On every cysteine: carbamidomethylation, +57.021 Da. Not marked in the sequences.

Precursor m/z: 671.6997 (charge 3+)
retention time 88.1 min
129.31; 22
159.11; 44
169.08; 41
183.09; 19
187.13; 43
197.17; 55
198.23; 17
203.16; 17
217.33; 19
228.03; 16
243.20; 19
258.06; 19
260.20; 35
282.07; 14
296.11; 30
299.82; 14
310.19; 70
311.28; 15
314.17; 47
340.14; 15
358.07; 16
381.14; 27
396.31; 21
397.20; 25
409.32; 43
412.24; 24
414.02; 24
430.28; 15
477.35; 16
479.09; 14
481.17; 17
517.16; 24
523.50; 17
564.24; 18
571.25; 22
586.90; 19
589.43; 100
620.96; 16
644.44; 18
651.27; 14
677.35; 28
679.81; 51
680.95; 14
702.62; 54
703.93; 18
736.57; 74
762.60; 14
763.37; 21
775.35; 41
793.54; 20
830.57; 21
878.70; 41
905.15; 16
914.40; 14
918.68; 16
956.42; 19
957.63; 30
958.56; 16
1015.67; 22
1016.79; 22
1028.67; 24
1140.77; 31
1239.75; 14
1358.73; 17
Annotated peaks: {"260.20": "y2", "830.57": "y7", "586.90": "y11^2", "644.44": "y12^2", "430.28": "y12^3", "1358.73": "y13", "679.81": "y13^2", "736.57": "y14^2", "878.70": "y17^2", "914.40": "y18^2", "187.13": "b2", "258.06": "b3", "243.20": "y2-NH3", "905.15": "y18-H2O^2", "169.08": "b2-H2O", "159.11": "a2"}
Assignment: DAAGNILADGDAVTLIKDLK
Conf.: fairly confident, 90%
Mods: none
Molecular formula: C87H149N23O31
Precursor error: -0.9 ppm
Explained intensity: 29%
Measured neutral mass: 2012.077 Da
Order not shown by the fragments: D1-A2, G4-I6, G10-V13, T14-D18, L19-K20

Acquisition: Sample source (organism): Methylorubrum extorquens PA1. The sample: strain: PA1; material: bacterial cells. The peptides result from digestion with trypsin. Which instrument and fragmentation? Orbitrap Fusion and HCD. Expect fragment mass errors of up to 0.5 m/z.